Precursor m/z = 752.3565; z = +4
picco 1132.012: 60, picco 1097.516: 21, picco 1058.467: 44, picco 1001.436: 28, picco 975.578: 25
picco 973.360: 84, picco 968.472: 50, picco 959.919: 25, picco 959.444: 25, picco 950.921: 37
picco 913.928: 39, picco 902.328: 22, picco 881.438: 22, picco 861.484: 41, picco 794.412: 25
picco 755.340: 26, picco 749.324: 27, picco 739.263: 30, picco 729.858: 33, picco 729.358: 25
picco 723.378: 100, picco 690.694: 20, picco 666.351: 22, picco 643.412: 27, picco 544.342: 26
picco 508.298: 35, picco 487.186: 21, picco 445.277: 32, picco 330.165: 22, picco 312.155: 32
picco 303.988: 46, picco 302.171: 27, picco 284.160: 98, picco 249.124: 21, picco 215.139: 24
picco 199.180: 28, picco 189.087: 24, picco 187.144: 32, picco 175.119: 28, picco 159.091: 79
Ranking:
1. STLIDTLFNTNFEDHESSHFYPHVR (fairly confident)
PTMs: none | Chemical formula: C135H192N36O43 | Intensity explained: 30% | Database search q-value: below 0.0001 | Source protein: Septin-10 (SEPTIN10, Q2KJB1) | Taxon: Bos taurus | Precursor neutral mass: 3005.397 Da | Order not fixed by the main ion series: S1-T2, I4-L7, N11-Y21, P22-V24
Labelled peaks:
- y1, 175.12
- b2, 189.09
- b3-H2O, 284.16
- b3, 302.17
- internal IDT-H2O, 312.16
- internal IDT, 330.17
- y4, 508.30
- y15++, 950.92
- y16++, 1001.44
- y17++, 1058.47
- y18++, 1132.01

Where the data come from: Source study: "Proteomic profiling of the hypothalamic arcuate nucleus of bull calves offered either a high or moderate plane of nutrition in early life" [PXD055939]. Organism(s): Bos taurus. Conditions of this sample: material: hypothalamic arcuate nucleus. Proteins were subjected to digestion with trypsin. Mass spectrometer: Q Exactive HF. Fragmentation method: HCD.